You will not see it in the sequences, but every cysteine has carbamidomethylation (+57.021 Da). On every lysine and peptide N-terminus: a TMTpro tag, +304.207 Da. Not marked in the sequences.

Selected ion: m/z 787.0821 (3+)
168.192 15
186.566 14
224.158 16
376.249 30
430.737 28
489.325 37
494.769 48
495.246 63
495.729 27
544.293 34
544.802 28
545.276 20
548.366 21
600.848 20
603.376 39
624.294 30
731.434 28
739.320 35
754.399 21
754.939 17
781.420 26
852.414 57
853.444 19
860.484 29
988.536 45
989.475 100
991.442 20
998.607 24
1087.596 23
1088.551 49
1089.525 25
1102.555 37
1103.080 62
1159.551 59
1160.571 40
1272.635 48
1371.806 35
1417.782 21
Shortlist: {"ALNQEQVIAVHIDNGFMR": "99%"}
PTMs: only the fixed ones
Calculated monoisotopic mass: 2358.2439 Da
Precursor error: -8.2 ppm
Intensity explained: 46%
Backbone bonds with an ion: 12 of 17
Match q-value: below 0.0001
Protein match: GMP synthase [glutamine-hydrolyzing] (GMPS, P49915)
Location: 259-276
Protein's organism: Homo sapiens
Measured neutral mass: 2358.224 Da
Assigned peaks:
376.249	b1
603.376	b3
624.294	y5
731.434	b4
739.320	y6
781.420	precursor-17^3
852.414	y7
860.484	b5
988.536	b6
989.475	y8
1087.596	b7
1088.551	y9
1159.551	y10
1272.635	y11

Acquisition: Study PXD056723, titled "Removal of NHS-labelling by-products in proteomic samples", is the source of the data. Species listed for the study: Homo sapiens and Bos taurus. Conditions of this sample: strain: Expi293; material: cell line tryptic peptides; treatment: Tris quench. Peptides were generated by digestion with trypsin. Spectra were recorded on Orbitrap Ascend using HCD fragmentation.